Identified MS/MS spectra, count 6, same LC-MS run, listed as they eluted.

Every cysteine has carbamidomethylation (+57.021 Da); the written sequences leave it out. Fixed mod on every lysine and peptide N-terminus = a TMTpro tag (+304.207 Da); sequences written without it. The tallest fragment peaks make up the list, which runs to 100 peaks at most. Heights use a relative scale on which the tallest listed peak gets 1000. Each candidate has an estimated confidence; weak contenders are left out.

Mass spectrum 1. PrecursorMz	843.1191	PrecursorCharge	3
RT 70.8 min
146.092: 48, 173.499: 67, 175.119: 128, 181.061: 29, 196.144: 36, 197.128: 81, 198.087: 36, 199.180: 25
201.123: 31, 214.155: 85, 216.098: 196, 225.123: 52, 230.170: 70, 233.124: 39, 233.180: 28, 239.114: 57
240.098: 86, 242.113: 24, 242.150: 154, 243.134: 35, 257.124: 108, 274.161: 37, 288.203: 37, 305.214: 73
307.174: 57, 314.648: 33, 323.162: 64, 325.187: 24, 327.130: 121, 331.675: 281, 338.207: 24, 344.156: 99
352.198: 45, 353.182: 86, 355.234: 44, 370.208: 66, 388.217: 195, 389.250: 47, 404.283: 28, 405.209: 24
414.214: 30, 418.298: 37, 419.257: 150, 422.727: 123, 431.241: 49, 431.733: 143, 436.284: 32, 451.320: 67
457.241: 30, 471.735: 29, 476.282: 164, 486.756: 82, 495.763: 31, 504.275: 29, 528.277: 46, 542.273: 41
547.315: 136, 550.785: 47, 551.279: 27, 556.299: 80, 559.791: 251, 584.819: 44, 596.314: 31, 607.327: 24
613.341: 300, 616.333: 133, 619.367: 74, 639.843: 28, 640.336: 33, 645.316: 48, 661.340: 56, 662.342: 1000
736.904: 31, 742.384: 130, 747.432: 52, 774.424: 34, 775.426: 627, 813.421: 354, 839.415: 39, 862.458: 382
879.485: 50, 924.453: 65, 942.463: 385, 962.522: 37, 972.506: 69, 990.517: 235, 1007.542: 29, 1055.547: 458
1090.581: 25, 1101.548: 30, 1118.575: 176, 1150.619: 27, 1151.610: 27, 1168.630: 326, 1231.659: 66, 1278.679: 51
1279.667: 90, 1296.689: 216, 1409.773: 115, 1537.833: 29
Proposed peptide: NQDLSQQLQLLEAEHSTLR 0.99
Fragment assignments: 175.12 [y1]; 288.20 [y2]; 389.25 [y3]; 476.28 [y4]; 613.34 [y5]; 307.17 [y5²⁺]; 742.38 [y6]; 813.42 [y7]; 942.46 [y8]; 471.74 [y8²⁺]; 1055.55 [y9]; 528.28 [y9²⁺]; 1168.63 [y10]; 584.82 [y10²⁺]; 1296.69 [y11]; 1409.77 [y12]; 1537.83 [y13]; 419.26 [b1]; 547.32 [b2]; 662.34 [b3]; 775.43 [b4]; 862.46 [b5]; 990.52 [b6]; 1118.58 [b7]; 1231.66 [b8]; 596.31 [y5-NH3]; 924.45 [y8-H2O]; 1150.62 [y10-H2O]; 1151.61 [y10-NH3]; 1278.68 [y11-H2O]; 1279.67 [y11-NH3]; 639.84 [y11-H2O²⁺]; 640.34 [y11-NH3²⁺]; 645.32 [b3-NH3]; 972.51 [b6-H2O]; 1101.55 [b7-NH3]; 747.43 [a4]; 962.52 [a6]; 1090.58 [a7]; 198.09 [internal-SQ-H2O]; 201.12 [internal-LS]; 214.16 [internal-QL-CO]; 216.10 [internal-SQ]; 225.12 [internal-LE-H2O]; 242.15 [internal-QL]; 243.13 [internal-LE]; 257.12 [internal-QQ]; 344.16 [internal-SQQ]; 355.23 [internal-LQL]; 370.21 [internal-QQL]; 457.24 [internal-LSQQ]; 305.21 [intact tag]

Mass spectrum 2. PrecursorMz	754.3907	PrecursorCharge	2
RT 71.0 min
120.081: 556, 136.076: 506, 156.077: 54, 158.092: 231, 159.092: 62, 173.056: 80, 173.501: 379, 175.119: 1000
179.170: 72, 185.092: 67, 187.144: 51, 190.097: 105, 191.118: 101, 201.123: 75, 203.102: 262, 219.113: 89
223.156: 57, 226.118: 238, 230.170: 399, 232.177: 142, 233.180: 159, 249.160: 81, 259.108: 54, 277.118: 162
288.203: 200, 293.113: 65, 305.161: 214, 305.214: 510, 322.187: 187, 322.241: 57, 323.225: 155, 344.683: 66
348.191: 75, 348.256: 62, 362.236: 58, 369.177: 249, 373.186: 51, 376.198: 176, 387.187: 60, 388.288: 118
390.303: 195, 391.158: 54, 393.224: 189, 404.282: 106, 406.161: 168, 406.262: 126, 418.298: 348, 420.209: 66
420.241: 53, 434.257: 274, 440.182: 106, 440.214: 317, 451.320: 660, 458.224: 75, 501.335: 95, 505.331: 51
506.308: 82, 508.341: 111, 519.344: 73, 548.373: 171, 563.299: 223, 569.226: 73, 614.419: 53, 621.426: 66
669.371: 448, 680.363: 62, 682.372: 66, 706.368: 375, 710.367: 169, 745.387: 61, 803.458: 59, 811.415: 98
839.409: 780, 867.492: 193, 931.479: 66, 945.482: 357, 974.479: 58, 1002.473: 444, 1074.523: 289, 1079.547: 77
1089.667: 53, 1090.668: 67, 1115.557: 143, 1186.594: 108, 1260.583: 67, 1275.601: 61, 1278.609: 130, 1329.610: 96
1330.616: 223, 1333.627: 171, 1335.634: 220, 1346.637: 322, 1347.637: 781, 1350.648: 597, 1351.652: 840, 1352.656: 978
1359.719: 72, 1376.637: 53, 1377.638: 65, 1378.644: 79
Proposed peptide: EEFEYIAFR 0.99
Fragment assignments: 175.12 [y1]; 322.19 [y2]; 393.22 [y3]; 506.31 [y4]; 669.37 [y5]; 945.48 [y7]; 1074.52 [y8]; 434.26 [b1]; 563.30 [b2]; 710.37 [b3]; 839.41 [b4]; 1002.47 [b5]; 1115.56 [b6]; 1186.59 [b7]; 158.09 [y1-NH3]; 305.16 [y2-NH3]; 376.20 [y3-NH3]; 406.26 [a1]; 682.37 [a3]; 811.42 [a4]; 974.48 [a5]; 745.39 [prec-H2O²⁺]; 348.19 [internal-YIA]; 406.16 [internal-EFE]; 440.18 [internal-FEY]; 569.23 [internal-EFEY]; 120.08 [imm(F)]; 136.08 [imm(Y)]; 305.21 [intact tag]

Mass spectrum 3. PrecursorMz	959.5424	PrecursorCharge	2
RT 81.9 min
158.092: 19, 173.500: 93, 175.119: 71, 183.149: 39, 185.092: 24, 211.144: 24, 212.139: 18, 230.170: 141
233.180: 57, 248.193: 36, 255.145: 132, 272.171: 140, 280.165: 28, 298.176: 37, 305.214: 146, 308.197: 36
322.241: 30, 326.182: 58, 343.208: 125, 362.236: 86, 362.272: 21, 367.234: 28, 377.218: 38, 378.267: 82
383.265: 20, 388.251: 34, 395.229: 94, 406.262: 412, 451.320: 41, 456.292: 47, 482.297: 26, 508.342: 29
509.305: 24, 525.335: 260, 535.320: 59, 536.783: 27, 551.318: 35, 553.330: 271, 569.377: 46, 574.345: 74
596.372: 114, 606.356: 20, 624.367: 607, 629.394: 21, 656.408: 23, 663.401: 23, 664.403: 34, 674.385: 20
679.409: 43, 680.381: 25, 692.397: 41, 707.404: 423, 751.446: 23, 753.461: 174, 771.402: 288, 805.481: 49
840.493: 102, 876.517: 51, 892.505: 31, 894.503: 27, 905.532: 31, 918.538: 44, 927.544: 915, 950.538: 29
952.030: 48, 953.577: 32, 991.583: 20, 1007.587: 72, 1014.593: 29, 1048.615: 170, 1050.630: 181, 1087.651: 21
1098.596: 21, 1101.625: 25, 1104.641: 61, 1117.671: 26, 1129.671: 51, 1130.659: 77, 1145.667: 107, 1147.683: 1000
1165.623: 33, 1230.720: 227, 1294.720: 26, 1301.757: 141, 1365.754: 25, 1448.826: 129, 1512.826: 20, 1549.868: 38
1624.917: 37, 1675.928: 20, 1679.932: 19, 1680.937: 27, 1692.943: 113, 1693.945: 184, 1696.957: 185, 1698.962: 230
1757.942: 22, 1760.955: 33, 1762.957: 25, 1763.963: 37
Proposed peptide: TFAM[+15.9949]PPLSPSLIAPR 0.99
Fragment assignments: 175.12 [y1]; 272.17 [y2]; 343.21 [y3]; 456.29 [y4]; 569.38 [y5]; 656.41 [y6]; 753.46 [y7]; 840.49 [y8]; 953.58 [y9]; 1050.63 [y10]; 1147.68 [y11]; 574.35 [y11²⁺]; 1294.72 [y12]; 1365.75 [y13]; 1512.83 [y14]; 406.26 [b1]; 553.33 [b2]; 624.37 [b3]; 771.40 [b4]; 1165.62 [b8]; 158.09 [y1-NH3]; 255.15 [y2-NH3]; 326.18 [y3-NH3]; 1129.67 [y11-H2O]; 1130.66 [y11-NH3]; 1230.72 [y12-CH4SO]; 1301.76 [y13-CH4SO]; 1448.83 [y14-CH4SO]; 535.32 [b2-H2O]; 606.36 [b3-H2O]; 707.40 [b4-CH4SO]; 1014.59 [b7-CH4SO]; 1101.63 [b8-CH4SO]; 378.27 [a1]; 525.34 [a2]; 596.37 [a3]; 927.54 [prec-CH4SO²⁺]; 950.54 [prec-H2O²⁺]; 183.15 [internal-PL-CO]; 185.09 [internal-SP]; 211.14 [internal-PL]; 280.17 [internal-PLS-H2O]; 298.18 [internal-PLS]; 308.20 [internal-PPL]; 395.23 [internal-PPLS]; 482.30 [internal-PSLIA]; 305.21 [intact tag]

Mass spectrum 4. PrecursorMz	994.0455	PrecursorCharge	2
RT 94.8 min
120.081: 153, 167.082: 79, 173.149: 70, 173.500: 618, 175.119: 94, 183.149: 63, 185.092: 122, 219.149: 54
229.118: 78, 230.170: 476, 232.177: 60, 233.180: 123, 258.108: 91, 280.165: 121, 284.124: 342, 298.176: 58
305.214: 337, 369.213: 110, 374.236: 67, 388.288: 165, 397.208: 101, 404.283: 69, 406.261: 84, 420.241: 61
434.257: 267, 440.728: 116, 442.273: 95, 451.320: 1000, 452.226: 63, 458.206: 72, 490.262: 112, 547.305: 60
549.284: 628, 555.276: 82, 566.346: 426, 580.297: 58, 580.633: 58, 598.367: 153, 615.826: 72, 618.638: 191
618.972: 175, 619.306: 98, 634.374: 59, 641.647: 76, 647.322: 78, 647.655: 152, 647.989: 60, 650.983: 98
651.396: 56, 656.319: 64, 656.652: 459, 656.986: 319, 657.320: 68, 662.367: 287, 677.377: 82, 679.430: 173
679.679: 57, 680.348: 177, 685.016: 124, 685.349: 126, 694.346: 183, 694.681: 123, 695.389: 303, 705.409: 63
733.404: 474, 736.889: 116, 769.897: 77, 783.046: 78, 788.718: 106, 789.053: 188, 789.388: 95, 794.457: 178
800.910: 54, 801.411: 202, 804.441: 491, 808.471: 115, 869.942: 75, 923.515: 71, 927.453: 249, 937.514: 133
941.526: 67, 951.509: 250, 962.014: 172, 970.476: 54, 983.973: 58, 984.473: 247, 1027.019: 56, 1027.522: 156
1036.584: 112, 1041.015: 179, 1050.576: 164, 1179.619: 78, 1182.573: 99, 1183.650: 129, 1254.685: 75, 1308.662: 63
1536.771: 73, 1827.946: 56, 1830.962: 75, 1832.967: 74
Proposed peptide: EDLAAFVEELDK 0.99
Fragment assignments: 451.32 [y1]; 566.35 [y2]; 679.43 [y3]; 808.47 [y4]; 937.51 [y5]; 1036.58 [y6]; 1183.65 [y7]; 1254.69 [y8]; 434.26 [b1]; 549.28 [b2]; 662.37 [b3]; 733.40 [b4]; 804.44 [b5]; 951.51 [b6]; 1050.58 [b7]; 1179.62 [b8]; 1308.66 [b9]; 1536.77 [b11]; 406.26 [a1]; 634.37 [a3]; 705.41 [a4]; 923.52 [a6]; 120.08 [imm(F)]; 305.21 [intact tag]

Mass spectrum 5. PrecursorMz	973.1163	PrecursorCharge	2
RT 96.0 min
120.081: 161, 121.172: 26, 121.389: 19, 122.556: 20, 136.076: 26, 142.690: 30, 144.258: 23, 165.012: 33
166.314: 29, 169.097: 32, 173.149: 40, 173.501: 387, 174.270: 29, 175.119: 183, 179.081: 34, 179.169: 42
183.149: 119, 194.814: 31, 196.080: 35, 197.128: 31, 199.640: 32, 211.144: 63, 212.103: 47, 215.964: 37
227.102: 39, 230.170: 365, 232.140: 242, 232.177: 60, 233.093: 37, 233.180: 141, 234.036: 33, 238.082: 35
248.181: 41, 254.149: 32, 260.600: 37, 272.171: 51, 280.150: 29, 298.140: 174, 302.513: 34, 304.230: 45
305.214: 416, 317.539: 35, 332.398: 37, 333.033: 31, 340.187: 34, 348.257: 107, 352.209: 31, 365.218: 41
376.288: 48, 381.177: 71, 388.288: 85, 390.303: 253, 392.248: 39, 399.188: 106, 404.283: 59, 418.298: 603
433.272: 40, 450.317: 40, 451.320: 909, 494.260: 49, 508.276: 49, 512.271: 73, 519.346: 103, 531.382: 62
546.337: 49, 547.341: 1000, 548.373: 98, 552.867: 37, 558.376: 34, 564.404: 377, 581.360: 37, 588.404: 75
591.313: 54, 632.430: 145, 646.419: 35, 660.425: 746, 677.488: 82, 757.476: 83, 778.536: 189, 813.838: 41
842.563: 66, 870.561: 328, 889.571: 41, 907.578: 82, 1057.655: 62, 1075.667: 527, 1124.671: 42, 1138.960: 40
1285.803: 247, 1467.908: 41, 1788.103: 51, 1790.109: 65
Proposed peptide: LELPLPAETILK 0.99
Fragment assignments: 451.32 [y1]; 564.40 [y2]; 677.49 [y3]; 778.54 [y4]; 907.58 [y5]; 1075.67 [y7]; 1285.80 [y9]; 418.30 [b1]; 547.34 [b2]; 660.43 [b3]; 757.48 [b4]; 870.56 [b5]; 889.57 [y5-H2O]; 1057.66 [y7-H2O]; 390.30 [a1]; 519.35 [a2]; 632.43 [a3]; 842.56 [a5]; 169.10 [internal-PA]; 183.15 [internal-LP-CO]; 211.14 [internal-LP]; 298.14 [internal-PAE]; 340.19 [internal-ELP]; 399.19 [internal-PAET]; 508.28 [internal-PLPAE]; 512.27 [internal-PAETI]; 305.21 [intact tag]

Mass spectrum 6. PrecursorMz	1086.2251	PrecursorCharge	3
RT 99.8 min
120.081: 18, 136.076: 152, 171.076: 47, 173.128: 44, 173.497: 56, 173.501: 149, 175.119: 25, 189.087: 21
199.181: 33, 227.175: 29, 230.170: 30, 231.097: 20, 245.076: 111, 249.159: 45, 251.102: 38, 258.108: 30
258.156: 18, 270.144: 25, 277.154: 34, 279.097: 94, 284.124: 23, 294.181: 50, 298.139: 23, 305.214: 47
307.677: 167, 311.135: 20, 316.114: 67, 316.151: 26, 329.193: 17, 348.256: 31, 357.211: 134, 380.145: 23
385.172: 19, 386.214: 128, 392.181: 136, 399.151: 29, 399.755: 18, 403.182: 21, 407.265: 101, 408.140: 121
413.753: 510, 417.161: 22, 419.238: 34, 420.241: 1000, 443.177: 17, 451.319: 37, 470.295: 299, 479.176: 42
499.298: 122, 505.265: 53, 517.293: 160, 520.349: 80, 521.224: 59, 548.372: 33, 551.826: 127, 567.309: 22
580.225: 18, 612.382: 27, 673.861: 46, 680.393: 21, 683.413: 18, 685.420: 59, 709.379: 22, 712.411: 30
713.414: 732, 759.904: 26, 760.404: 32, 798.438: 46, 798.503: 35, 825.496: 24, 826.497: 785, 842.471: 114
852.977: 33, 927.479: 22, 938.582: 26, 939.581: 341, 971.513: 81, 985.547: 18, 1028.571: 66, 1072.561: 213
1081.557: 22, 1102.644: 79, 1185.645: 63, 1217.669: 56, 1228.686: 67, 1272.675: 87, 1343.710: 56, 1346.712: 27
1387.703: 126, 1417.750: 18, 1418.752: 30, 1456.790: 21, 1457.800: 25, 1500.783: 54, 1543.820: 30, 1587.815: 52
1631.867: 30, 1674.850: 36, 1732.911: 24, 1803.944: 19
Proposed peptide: DPPVILYDEATSSLDSITEETILGAM[+15.9949]R 0.90
Fragment assignments: 175.12 [y1]; 420.24 [b1]; 517.29 [b2]; 713.41 [b4]; 826.50 [b5]; 939.58 [b6]; 1102.64 [b7]; 1217.67 [b8]; 1346.71 [b9]; 1417.75 [b10]; 258.16 [y2-CH4SO]; 329.19 [y3-CH4SO]; 386.21 [y4-CH4SO]; 499.30 [y5-CH4SO]; 612.38 [y6-CH4SO]; 760.40 [y7-NH3]; 842.47 [y8-CH4SO]; 971.51 [y9-CH4SO]; 1072.56 [y10-CH4SO]; 1185.65 [y11-CH4SO]; 1272.68 [y12-CH4SO]; 1387.70 [y13-CH4SO]; 1500.78 [b11-H2O]; 1587.82 [b12-H2O]; 1674.85 [b13-H2O]; 685.42 [a4]; 798.50 [a5]; 171.08 [internal-TS-H2O]; 189.09 [internal-TS]; 199.18 [internal-IL-CO]; 227.18 [internal-IL]; 231.10 [internal-TE]; 245.08 [internal-DE]; 249.16 [internal-LY-CO]; 251.10 [internal-YD-CO]; 277.15 [internal-LY]; 279.10 [internal-YD]; 294.18 [internal-PPV]; 298.14 [internal-SLD-H2O]; 316.11 [internal-DEA]; 316.15 [internal-SLD]; 392.18 [internal-LYD]; 403.18 [internal-SSLD]; 407.27 [internal-PPVI]; 408.14 [internal-YDE]; 417.16 [internal-DEAT]; 479.18 [internal-YDEA]; 505.27 [internal-ILYD]; 520.35 [internal-PPVIL]; 521.22 [internal-LYDE]; 683.41 [internal-PPVILY]; 136.08 [imm(Y)]; 305.21 [intact tag]; 1418.75 [b10 M+1]

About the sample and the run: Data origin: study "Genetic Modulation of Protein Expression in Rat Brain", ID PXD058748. The sample was prepared from Rattus norvegicus. Conditions of this sample: material: whole brain. The sample was digested using trypsin. Recorded with HCD fragmentation (instrument: Orbitrap Fusion).